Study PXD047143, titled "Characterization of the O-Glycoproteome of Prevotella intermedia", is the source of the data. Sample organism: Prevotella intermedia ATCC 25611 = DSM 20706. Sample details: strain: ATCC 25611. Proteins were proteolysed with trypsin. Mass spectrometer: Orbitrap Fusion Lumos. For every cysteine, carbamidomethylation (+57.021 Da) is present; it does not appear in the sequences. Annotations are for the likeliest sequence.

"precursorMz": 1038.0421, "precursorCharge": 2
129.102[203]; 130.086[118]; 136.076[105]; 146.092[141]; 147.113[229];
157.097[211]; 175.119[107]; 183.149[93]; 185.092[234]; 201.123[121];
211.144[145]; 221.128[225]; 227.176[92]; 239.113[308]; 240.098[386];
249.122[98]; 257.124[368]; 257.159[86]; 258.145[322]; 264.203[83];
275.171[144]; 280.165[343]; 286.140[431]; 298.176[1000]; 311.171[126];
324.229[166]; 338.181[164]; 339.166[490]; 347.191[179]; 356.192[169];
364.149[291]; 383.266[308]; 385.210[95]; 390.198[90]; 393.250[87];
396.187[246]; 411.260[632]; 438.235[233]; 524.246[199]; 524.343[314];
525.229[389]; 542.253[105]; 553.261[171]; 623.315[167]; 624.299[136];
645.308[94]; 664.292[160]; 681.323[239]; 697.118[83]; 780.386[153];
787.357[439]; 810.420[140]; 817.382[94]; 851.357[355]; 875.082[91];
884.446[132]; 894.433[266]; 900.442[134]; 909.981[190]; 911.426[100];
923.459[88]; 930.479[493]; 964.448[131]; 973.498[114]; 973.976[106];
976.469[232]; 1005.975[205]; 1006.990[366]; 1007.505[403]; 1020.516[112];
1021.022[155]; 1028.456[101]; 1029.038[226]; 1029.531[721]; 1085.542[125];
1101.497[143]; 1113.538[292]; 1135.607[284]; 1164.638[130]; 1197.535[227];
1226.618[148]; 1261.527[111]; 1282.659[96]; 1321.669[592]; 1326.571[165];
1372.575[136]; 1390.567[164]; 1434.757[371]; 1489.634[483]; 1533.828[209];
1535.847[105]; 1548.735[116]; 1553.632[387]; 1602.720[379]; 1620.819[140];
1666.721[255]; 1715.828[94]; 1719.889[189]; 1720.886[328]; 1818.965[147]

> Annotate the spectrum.
y1-H2O at 129.102; y1-NH3 at 130.086; imm(Y) at 136.076; y1 at 147.113; int(VG) at 157.097; b2-H2O at 239.113; b2-NH3 at 240.098; b2 at 257.124; y2-H2O at 257.159; y2-NH3 at 258.145; y2 at 275.171; int(VGE) at 286.140; b3-H2O at 338.181; b3-NH3 at 339.166; b3 at 356.192; int(VGEV) at 385.210; b4-NH3 at 396.187; y3 at 438.235; b5-H2O at 524.246; b5-NH3 at 525.229; b5 at 542.253; y4 at 553.261; b6-H2O at 623.315; b6-NH3 at 624.299; y5-NH3 at 664.292; y5 at 681.323; y6 at 780.386; b15-H2O++ at 810.420; y7 at 894.433; y16++ at 909.981; y8 at 1007.505; precursor-H2O++ at 1029.038; precursor-NH3++ at 1029.531; y9 at 1135.607; y11 at 1321.669; y12 at 1434.757; y13 at 1533.828; b15-NH3 at 1620.819; y15 at 1719.889; y15 isotope at 1720.886; y16 at 1818.965

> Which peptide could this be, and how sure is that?
QQVGEVLGEKINVQDYQK - high, 99%
Probably mixed in: SPLLIYECHIGM(ox)GQDAEK, charge 2, m/z 1038.99; its peaks: b2 at 185.092; b3 at 298.176; y3 at 347.191; b4 at 411.260; b5 at 524.343; y8 at 851.357; y10 at 1101.497; b9 at 1113.538; b10 at 1226.618; y11 at 1261.527; y12 at 1390.567; y13 at 1553.632; y14 at 1666.721